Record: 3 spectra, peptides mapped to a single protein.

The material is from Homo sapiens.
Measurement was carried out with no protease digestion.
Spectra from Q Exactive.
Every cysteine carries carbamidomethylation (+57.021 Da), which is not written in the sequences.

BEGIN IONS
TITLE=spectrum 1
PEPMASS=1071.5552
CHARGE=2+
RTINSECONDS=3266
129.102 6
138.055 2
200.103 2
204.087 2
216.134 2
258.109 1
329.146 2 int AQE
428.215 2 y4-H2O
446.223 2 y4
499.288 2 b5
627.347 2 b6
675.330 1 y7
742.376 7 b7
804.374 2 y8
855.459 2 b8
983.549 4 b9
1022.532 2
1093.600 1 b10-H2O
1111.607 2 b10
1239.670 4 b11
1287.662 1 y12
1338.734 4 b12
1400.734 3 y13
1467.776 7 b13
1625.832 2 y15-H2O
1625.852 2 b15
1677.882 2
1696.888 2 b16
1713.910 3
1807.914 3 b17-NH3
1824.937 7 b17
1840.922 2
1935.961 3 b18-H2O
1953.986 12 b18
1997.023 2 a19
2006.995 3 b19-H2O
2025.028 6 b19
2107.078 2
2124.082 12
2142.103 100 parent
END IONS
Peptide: [Acetyl]-ASKGLQDLKQQVEGTAQEAV
Estimated confidence: 99%

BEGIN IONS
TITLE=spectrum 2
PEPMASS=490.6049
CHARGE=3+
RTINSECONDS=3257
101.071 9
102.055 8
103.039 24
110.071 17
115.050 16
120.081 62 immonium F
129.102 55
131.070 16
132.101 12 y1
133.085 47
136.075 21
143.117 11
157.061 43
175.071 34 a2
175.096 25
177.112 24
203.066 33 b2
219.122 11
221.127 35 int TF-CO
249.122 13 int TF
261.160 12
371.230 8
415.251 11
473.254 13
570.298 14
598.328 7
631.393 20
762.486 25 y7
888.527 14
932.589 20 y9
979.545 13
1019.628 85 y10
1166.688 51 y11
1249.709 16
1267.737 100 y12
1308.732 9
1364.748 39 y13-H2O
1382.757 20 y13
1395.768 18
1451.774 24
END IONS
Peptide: SDTFSGIGKKFGLL
Estimated confidence: 99%

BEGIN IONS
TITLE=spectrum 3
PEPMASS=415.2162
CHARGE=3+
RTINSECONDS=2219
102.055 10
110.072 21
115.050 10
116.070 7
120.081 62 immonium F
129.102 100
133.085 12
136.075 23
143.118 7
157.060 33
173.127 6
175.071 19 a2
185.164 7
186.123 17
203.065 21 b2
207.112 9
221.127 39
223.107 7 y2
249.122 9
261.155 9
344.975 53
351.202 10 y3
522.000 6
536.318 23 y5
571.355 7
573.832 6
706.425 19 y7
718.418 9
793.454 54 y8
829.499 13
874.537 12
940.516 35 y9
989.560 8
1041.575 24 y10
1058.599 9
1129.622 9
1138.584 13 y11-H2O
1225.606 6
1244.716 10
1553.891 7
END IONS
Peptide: SDTFSGIGKKFG
Estimated confidence: 99%

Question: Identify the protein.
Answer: Adipogenesis regulatory factor (ADIRF, Q15847).

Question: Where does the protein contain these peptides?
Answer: ASKGLQDLKQQVEGTAQEAV (2-21), SDTFSGIGKKFG (62-73), SDTFSGIGKKFGLL (62-75).

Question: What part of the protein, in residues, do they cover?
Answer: The peptides cover 34 of the 76 residues, i.e. 45%.